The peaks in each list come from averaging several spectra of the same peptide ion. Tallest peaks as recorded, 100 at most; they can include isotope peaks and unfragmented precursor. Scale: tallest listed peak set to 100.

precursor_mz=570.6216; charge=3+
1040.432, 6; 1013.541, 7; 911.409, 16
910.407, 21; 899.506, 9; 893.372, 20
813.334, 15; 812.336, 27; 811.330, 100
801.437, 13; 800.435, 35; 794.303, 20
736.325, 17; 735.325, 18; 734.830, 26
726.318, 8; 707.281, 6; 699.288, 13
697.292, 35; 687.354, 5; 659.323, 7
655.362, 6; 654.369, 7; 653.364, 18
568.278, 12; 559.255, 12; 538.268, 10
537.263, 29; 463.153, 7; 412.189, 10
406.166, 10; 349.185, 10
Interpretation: IKPQWFVNC[Carbamidomethyl]STMAK (confidence 0.99)
PTMs: carbamidomethylation on C9 | Elemental formula: C77H120N20O20S2 | Calculated monoisotopic mass: 1708.8429 Da | Share of listed intensity explained: 88% | Cleavages seen: 7 of 13 | Stretches of unproven order: I1-K2, P3-W5, S10-T11, M12-K14
Identified fragments: y3 349.185, y7^2 406.166, int(PQW) 412.189, int(NC[Carbamidomethyl]ST) 463.153, y5 537.263, y5 M+1 538.268, int(PQWF) 559.255, b5 653.364, b5 M+1 654.369, y6 697.292, y12-NH3^2 726.318, y12^2 734.830, y12^2 M+1 735.325, y7-NH3 794.303, b6 800.435, b6 M+1 801.437, y7 811.330, y7 M+1 812.336, y7 M+2 813.334, y8-NH3 893.372, b7 899.506, y8 910.407, y8 M+1 911.409, b8 1013.541, y9-NH3 1040.432

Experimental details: Biological source: Zea mays. Method used for fragmentation: CID.